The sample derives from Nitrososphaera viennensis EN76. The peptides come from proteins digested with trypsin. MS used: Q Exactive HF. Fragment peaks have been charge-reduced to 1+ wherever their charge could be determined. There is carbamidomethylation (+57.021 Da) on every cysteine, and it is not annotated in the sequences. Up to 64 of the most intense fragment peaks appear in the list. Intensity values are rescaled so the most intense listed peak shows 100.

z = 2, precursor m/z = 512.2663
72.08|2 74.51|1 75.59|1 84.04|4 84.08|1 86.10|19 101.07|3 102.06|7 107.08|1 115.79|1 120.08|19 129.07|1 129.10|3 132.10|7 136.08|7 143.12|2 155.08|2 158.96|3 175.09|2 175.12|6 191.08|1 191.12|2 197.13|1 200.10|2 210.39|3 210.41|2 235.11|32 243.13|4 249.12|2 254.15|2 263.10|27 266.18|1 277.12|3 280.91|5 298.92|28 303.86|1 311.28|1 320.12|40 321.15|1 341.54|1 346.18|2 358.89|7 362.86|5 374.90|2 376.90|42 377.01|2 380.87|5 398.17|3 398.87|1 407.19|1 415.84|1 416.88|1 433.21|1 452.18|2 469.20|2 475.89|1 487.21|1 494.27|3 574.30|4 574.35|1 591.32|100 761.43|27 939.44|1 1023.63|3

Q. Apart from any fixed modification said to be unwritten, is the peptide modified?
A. None to report.

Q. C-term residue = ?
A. R, that is, arginine.

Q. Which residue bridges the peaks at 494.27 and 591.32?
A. For a gap of 97.05, the match is proline (P), with residue mass 97.05.

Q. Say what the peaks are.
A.
  175.12 y1 +R
  494.27 y4 +GVY
  591.32 y5 +P
  761.43 y7 +GL
  263.10 b2 +DF
  320.12 b3 +G
  433.21 b4 +L
  321.15 y2-17
  574.30 y5-17
  235.11 a2
  155.08 internal-PG
  254.15 internal-PGV
  72.08 imm. V
  86.10 imm. L/I
  120.08 imm. F
  136.08 imm. Y

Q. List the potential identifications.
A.
* DFGLPGVYR [confident]

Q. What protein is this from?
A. Putative amino acid transporter (NVIE_026360, A0A060HP80), residues 764 to 772.

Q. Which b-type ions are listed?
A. b2, b3 and b4.